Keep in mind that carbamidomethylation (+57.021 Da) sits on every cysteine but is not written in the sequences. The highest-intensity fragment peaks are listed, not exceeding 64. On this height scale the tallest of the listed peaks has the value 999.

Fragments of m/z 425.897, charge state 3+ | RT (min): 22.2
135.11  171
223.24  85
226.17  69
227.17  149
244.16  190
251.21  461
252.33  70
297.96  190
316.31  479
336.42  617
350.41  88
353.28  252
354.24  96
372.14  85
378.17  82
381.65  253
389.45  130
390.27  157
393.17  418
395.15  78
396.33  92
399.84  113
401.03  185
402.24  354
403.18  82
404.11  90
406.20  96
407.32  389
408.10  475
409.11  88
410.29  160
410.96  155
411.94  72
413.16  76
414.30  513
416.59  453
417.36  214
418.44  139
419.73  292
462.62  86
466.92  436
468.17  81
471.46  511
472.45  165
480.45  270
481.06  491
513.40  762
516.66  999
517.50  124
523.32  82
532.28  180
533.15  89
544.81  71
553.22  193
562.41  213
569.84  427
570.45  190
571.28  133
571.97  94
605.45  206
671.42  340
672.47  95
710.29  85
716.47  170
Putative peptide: HLGYK[Label:13C(6)]PEEYK[Label:13C(6)]
Estimated probability: 99%
Other candidates: -
Chemical formula: C47[13C]12H86N14O17
Theoretical neutral mass: 1274.6698 Da
Bond coverage: 7 of 9
Source protein: Unconventional myosin-Ic (Myo1c, Q9WTI7)
Position in protein: 700-709
What each peak is:
223.24  a2 or y3²⁺
251.21  b2
316.31  y2
336.42  y5²⁺
407.32  b7-H2O²⁺
416.59  b7²⁺
471.46  b4
472.45  b4 M+1
481.06  b8²⁺
513.40  y8²⁺
562.41  b9²⁺
569.84  y9²⁺
605.45  b5
671.42  y5
672.47  y5 M+1

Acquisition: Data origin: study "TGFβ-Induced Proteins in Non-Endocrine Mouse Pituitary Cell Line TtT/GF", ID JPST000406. The sample analysed here came from Mus musculus. Conditions of this sample: strain: TtT/GF; material: cultured cells; silac mix: vehicle (light) and SB431542 TGFβ receptor I inhibitor (heavy); fraction: fraction 24. For digestion, trypsin was used. Acquired on LTQ Orbitrap. Expect fragment mass errors of up to 0.5 m/z.